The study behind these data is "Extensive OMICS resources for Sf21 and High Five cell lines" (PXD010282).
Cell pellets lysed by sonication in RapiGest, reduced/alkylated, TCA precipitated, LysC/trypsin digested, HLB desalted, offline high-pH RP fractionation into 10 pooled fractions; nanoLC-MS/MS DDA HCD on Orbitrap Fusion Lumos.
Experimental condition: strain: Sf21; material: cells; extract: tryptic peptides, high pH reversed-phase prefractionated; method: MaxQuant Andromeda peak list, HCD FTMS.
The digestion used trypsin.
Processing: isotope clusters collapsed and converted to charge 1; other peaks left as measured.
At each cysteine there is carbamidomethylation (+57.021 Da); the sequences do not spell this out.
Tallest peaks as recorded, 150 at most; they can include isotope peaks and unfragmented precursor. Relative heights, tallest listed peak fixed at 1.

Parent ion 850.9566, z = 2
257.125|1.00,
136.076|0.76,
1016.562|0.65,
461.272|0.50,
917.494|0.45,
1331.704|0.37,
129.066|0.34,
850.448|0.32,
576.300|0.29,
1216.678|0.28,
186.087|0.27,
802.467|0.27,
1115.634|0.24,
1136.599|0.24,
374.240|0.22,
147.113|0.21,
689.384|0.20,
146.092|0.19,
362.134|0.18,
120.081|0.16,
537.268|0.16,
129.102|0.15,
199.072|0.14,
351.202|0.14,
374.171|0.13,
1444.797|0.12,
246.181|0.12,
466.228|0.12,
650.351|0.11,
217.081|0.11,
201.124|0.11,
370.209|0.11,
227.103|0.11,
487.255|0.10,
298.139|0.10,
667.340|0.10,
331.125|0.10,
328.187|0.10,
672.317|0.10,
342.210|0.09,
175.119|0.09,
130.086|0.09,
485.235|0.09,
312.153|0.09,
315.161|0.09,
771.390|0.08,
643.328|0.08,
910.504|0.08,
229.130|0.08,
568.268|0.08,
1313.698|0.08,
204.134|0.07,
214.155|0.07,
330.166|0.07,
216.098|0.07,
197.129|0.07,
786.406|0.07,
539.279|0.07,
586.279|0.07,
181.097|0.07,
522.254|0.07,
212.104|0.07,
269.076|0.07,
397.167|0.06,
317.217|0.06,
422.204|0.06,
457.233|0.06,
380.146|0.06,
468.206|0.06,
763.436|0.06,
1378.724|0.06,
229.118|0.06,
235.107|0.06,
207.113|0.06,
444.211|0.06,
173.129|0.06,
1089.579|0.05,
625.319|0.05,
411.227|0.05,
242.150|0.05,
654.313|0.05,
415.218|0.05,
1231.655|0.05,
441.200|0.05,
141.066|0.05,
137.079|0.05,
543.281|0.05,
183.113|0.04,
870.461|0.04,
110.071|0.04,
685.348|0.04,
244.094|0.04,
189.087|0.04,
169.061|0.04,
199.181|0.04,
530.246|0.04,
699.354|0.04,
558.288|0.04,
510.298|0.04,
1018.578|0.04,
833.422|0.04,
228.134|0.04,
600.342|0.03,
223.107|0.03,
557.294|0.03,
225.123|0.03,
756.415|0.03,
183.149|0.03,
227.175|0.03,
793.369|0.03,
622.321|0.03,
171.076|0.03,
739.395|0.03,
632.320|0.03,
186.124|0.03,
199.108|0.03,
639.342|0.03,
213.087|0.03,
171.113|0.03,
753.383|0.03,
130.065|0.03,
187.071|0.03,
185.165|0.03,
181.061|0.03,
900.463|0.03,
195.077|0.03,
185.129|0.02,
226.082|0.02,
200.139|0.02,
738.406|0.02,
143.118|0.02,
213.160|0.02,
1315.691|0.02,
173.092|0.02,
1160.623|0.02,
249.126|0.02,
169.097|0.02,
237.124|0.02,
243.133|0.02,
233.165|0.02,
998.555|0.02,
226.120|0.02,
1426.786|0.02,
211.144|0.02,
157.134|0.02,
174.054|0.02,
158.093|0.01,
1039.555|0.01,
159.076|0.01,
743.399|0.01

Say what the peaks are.
147.113 y(1) +K; 246.181 y(2) +V; 317.217 y(3) +A; 374.240 y(4) +G; 461.272 y(5) +S; 576.300 y(6) +D; 689.384 y(7) +L; 802.467 y(8) +L; 917.494 y(9) +D; 1016.562 y(10) +V; 1115.634 y(11) +V; 1216.678 y(12) +T; 1331.704 y(13) +D; 1444.797 y(14) +L; 129.066 b(2) +AG; 257.125 b(3) +Q; 370.209 b(4) +L; 485.235 b(5) +D; 586.279 b(6) +T; 685.348 b(7) +V; 129.102 y(1)-H2O; 130.086 y(1)-NH3; 558.288 y(6)-H2O; 900.463 y(9)-NH3; 998.555 y(10)-H2O; 1313.698 y(13)-H2O; 1426.786 y(14)-H2O; 468.206 b(5)-NH3; 568.268 b(6)-H2O; 667.340 b(7)-H2O; 229.130 a(3); 143.118 internal AV-CO; 158.093 internal GQ-CO; 171.113 internal AV; 173.129 internal TV-CO; 183.113 internal TV-H2O; 186.087 internal GQ; 189.087 internal DT-CO; 199.072 internal DT-H2O; 199.181 internal LL-CO; 201.124 internal TV; 214.155 internal QL-CO; 216.098 internal SGA; 217.081 internal DT; 227.175 internal LL; 228.134 internal GAV; 229.118 internal LD; 242.150 internal QL; 312.153 internal LDT-H2O; 328.187 internal VDL; 330.166 internal LDT; 331.125 internal DSGA; 415.218 internal DTVV

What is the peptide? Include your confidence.
AGQLDTVVDLLDSGAVK (very high)

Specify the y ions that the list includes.
y1, y2, y3, y4, y5, y6, y7, y8, y9, y10, y11, y12, y13 and y14.